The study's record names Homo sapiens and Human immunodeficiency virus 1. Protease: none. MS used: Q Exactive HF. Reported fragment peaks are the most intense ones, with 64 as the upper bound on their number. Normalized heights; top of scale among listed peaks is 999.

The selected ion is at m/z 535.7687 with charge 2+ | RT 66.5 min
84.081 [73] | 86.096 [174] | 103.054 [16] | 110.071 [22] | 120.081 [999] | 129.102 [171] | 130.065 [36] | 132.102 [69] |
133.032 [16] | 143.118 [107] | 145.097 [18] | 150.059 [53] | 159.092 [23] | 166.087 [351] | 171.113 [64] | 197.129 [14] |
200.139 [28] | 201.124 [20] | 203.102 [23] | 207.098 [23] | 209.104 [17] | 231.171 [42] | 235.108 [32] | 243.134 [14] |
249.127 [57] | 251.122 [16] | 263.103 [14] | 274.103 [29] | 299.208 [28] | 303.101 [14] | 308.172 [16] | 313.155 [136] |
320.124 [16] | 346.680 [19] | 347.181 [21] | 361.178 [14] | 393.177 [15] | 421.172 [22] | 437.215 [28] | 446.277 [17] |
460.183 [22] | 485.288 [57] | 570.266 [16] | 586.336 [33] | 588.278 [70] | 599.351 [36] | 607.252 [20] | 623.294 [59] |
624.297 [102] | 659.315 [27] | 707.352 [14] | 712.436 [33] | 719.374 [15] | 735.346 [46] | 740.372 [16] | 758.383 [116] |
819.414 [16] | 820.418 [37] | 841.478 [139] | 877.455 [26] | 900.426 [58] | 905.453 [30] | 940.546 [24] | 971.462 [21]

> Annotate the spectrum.
84.08	imm. K-NH3
120.08	imm. F
143.12	a2
159.09	imm. W
166.09	y1
171.11	b2
200.14	internal AK
235.11	internal DF-CO
263.10	internal DF
274.10	internal TGD
299.21	b3
313.16	y2
320.12	internal GDF
421.17	internal TGDF
460.18	internal WTGD
485.29	b4
586.34	b5
740.37	b7-H2O
758.38	b7
877.46	a8
900.43	y7
905.45	b8
971.46	y8

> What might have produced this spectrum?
{"VAKWTGDFF": "high"}
Another precursor seems to contribute: HAVEWPVVM (2+, m/z 534.27): y1 150.06, b2 209.10, y2 249.13, b3 308.17, b4 437.22, b5 623.29, b7 819.41